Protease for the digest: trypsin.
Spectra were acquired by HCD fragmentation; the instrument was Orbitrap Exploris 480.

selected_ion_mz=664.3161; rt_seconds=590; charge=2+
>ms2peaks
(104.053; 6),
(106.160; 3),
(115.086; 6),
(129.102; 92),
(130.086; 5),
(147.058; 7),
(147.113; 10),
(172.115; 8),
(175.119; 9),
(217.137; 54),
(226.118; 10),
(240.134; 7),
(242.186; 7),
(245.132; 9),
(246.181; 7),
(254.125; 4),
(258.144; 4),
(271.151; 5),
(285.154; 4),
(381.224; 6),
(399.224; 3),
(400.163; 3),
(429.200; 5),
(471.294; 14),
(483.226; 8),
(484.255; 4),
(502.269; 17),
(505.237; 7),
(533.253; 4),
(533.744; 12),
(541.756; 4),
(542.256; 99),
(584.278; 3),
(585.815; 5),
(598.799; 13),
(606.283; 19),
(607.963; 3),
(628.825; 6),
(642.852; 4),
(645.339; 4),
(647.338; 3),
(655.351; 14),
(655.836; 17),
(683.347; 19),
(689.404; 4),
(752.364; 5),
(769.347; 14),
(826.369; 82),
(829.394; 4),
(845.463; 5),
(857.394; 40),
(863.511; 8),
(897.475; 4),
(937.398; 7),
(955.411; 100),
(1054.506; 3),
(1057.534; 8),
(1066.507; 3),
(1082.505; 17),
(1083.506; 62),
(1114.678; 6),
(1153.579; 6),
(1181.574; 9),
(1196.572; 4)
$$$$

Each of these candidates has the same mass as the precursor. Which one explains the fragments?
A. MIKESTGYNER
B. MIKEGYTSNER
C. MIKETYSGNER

Chosen: B (MIKEGYTSNER). b and y ion matches: 9 for A, 11 for B and 9 for C.

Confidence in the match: 90%
Identified fragments: 104.053 (imm M), 175.119 (y1), 217.137 (a2), 240.134 (int(KE-H2O)), 242.186 (int(IK)), 245.132 (b2), 258.144 (int(KE)), 484.255 (b4-H2O), 502.269 (b4), 505.237 (y4), 533.253 (y9-H2O^2), 533.744 (y9-NH3^2), 542.256 (y9^2), 598.799 (y10^2), 606.283 (y5), 769.347 (y6), 826.369 (y7), 937.398 (y8-H2O), 955.411 (y8), 1083.506 (y9)